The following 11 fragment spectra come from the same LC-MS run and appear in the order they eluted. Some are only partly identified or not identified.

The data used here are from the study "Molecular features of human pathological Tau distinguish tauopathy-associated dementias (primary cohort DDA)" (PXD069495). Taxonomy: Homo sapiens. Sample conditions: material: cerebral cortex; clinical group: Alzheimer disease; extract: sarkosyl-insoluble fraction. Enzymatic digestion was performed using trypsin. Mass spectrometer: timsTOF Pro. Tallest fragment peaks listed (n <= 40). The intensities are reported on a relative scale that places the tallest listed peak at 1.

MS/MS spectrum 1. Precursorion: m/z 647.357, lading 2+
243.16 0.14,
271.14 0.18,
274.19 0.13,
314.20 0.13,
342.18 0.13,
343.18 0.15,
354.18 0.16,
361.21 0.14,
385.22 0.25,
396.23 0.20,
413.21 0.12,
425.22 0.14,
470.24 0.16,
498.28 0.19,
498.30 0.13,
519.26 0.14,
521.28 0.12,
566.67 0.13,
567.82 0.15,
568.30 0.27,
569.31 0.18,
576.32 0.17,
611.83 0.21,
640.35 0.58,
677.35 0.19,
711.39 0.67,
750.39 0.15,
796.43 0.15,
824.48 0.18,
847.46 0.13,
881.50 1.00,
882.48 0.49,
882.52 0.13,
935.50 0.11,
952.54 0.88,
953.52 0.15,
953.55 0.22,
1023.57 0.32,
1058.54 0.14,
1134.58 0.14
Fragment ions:
498.28	y4
1023.57	y10
271.14	b3 +QAA
569.31	b7
796.43	b9 +QV
First choice: QAAGGALQVVHSR (prob. 90%)
Modified residues: none
Organism: Homo sapiens

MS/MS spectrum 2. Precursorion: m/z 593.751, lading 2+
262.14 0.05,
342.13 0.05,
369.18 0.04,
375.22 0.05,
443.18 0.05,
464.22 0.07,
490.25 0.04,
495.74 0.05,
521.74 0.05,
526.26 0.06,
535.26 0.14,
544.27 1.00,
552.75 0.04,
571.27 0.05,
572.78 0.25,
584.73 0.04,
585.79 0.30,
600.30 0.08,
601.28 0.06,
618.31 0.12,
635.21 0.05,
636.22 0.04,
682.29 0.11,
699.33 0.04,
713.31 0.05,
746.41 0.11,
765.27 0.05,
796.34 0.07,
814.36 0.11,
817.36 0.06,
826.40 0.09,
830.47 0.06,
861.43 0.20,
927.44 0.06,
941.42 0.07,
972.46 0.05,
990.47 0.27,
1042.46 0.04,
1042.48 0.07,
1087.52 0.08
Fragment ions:
535.26	y4
682.29	y5 +M[Oxidation]
796.34	y6 +N
635.21	b5-NH3
765.27	b6-H2O
584.73	precursor-H2O++
First choice: QDFNM[Oxidation]MEQK (prob. 90%)
Modified residues: oxidation on M5
Organism: Homo sapiens

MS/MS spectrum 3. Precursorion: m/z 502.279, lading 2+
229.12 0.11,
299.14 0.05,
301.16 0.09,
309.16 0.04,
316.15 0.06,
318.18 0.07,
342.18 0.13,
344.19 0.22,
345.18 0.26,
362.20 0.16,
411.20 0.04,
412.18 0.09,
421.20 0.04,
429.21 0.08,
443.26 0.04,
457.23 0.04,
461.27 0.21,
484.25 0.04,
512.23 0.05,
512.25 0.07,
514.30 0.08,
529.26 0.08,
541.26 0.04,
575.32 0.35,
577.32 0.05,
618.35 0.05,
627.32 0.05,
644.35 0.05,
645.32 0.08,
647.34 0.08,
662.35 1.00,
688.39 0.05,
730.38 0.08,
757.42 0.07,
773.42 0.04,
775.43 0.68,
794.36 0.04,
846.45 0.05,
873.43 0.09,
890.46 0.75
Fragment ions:
362.20	y3 +QSK
461.27	y4 +V
575.32	y5 +N
662.35	y6 +S
775.43	y7 +L
890.46	y8 +D
229.12	b2 +LD
344.19	y3-H2O
345.18	y3-NH3
443.26	y4-H2O
644.35	y6-H2O
645.32	y6-NH3
757.42	y7-H2O
873.43	y8-NH3
316.15	internal DLS
342.18	internal NVQ
429.21	internal SNVQ
First choice: LDLSNVQSK (prob. 99%)
Modified residues: none
Organism: Homo sapiens

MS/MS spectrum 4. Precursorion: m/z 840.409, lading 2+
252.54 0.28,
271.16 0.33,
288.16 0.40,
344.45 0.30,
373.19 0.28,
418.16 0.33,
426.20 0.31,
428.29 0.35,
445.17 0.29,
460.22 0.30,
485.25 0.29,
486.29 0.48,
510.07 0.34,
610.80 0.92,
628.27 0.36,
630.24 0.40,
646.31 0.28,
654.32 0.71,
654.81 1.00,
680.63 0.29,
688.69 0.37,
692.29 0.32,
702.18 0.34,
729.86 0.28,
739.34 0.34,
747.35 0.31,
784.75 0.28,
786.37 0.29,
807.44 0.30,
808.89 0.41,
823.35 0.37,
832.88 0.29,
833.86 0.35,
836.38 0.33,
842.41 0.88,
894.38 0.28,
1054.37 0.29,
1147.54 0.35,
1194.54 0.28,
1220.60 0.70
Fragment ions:
486.29	y4
1220.60	y11
610.80	y11++
654.32	y12++ +S
747.35	y13++ +W
373.19	b3 +VSW
460.22	b4 +S
1194.54	b11
739.34	b7-H2O
First choice: VSWSPAEDHNAPIEK (prob. 90%)
Modified residues: none
Organism: Homo sapiens

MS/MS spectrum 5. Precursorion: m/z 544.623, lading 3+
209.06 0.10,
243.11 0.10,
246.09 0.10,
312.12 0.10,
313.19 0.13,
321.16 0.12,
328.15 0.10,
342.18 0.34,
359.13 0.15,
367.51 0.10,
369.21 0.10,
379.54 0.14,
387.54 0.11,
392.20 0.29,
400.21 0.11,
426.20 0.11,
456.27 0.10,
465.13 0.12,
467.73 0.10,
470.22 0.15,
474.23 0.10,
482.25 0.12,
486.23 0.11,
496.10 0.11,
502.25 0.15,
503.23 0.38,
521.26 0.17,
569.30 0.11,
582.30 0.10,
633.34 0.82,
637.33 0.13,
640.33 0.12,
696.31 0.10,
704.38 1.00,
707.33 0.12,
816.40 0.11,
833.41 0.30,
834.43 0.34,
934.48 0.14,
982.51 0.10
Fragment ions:
321.16	y2 +C[Propionamide]K
392.20	y3 +A
633.34	y5 +IQ
704.38	y6 +A
833.41	y7 +E
934.48	y8 +T
467.73	y8++
342.18	b3 +VNQ
503.23	y4-NH3
816.40	y7-NH3
637.33	y12-NH3++
243.11	internal NQ
246.09	internal AC[Propionamide]
First choice: VNQIGSVTEAIQAC[Propionamide]K (prob. 99%)
Modified residues: propionamide on C14
Organism: Homo sapiens

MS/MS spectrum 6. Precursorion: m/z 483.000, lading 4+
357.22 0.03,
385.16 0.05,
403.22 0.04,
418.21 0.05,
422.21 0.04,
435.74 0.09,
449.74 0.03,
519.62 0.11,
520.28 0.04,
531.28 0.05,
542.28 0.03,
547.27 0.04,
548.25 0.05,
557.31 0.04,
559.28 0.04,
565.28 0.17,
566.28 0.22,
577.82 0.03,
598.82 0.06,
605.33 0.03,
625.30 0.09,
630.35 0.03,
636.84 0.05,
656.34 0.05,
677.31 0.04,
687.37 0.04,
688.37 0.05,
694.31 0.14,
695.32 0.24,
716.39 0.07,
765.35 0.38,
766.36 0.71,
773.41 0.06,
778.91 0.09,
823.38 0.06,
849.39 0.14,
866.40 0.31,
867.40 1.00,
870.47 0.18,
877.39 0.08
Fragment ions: none made
First choice: no peptide assigned

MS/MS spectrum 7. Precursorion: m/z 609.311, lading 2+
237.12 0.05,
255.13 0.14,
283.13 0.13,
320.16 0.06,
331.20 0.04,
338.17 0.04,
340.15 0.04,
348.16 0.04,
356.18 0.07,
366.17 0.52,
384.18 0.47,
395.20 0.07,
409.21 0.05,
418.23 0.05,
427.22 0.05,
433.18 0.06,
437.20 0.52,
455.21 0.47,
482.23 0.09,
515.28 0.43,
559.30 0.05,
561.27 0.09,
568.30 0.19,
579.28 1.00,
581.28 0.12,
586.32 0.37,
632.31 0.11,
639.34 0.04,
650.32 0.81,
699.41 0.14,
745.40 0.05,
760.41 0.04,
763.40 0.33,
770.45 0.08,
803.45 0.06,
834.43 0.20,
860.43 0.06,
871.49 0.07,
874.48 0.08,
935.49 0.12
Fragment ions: none made
First choice: no reliable match

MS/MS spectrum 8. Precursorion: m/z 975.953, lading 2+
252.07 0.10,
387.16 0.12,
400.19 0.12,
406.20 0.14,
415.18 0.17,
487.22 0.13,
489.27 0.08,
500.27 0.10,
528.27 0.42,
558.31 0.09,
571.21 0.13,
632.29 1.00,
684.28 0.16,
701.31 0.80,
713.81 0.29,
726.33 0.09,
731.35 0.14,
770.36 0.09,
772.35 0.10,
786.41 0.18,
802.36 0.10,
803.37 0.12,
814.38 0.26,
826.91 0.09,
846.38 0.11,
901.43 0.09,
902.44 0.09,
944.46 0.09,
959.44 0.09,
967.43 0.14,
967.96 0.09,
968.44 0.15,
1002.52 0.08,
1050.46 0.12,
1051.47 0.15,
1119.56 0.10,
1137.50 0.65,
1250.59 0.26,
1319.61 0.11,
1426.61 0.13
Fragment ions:
406.20	y4
632.29	y6 +PE
731.35	y7 +V
846.38	y8 +D
1050.46	y10 +GF
1137.50	y11 +S
1250.59	y12 +I
387.16	b4
701.31	b7 +SNL
814.38	b8 +I
901.43	b9 +S
1319.61	b13
571.21	b6-NH3
684.28	b7-NH3
967.43	precursor-NH3++
1051.47	y10 13C
First choice: AAEDSNLISGFDVPEGSDK (prob. 90%)
Modified residues: none
Organism: Homo sapiens

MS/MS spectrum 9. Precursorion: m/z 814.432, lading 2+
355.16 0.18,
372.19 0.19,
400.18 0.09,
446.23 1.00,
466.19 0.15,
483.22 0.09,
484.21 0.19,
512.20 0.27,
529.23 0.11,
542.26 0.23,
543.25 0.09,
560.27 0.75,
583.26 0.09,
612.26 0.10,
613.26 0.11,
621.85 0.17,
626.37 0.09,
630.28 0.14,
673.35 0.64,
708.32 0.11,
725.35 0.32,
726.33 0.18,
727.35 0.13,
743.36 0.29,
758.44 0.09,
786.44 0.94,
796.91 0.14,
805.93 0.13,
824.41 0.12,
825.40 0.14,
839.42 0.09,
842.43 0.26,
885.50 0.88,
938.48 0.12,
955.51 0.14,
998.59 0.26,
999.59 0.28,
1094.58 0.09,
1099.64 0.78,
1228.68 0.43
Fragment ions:
446.23	y4
560.27	y5 +N
673.35	y6 +L
786.44	y7 +L
885.50	y8 +V
998.59	y9 +L
1099.64	y10 +T
1228.68	y11 +E
400.18	b4
529.23	b5 +E
630.28	b6 +T
743.36	b7 +L
842.43	b8 +V
955.51	b9 +L
542.26	y5-H2O
543.25	y5-NH3
512.20	b5-NH3
612.26	b6-H2O
725.35	b7-H2O
726.33	b7-NH3
824.41	b8-H2O
825.40	b8-NH3
938.48	b9-NH3
372.19	a4
999.59	y9 13C
First choice: GDNLETLVLLNPSDK (prob. 99%)
Modified residues: none
Organism: Homo sapiens

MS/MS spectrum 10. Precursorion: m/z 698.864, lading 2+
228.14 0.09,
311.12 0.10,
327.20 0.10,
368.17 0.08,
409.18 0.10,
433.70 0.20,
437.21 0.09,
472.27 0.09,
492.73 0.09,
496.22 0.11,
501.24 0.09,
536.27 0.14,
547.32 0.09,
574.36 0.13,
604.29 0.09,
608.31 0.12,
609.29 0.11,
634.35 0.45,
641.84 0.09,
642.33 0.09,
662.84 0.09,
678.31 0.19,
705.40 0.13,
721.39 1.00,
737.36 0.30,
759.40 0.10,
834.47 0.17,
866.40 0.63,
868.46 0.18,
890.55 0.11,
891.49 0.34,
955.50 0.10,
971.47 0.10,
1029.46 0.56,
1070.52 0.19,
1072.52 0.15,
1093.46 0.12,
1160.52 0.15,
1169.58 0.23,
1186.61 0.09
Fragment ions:
574.36	y5
705.40	y6 +M
868.46	y7 +Y
955.50	y8 +S
1070.52	y9 +D
1169.58	y10 +V
641.84	y11++ +L
228.14	b2 +NL
327.20	b3 +V
First choice: NLVDSYMSIINK (prob. 99%)
Modified residues: none
Organism: Homo sapiens
Another precursor seems to contribute: AGAFC[Propionamide]LSEDAGLGISSTASLR [z=3] - y5 547.32, y6 634.35, y7 721.39, y8 834.47, y9 891.49, b11 1093.46

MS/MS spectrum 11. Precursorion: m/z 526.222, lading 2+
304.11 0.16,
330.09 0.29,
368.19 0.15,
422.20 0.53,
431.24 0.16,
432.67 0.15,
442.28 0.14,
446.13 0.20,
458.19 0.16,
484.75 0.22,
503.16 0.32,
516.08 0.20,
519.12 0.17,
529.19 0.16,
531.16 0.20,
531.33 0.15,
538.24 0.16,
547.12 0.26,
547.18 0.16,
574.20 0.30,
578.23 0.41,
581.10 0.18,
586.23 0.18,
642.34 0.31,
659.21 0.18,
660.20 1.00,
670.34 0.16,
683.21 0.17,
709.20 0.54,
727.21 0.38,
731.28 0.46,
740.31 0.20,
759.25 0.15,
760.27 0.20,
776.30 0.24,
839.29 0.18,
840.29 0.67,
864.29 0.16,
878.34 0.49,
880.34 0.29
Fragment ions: none made
First choice: not identified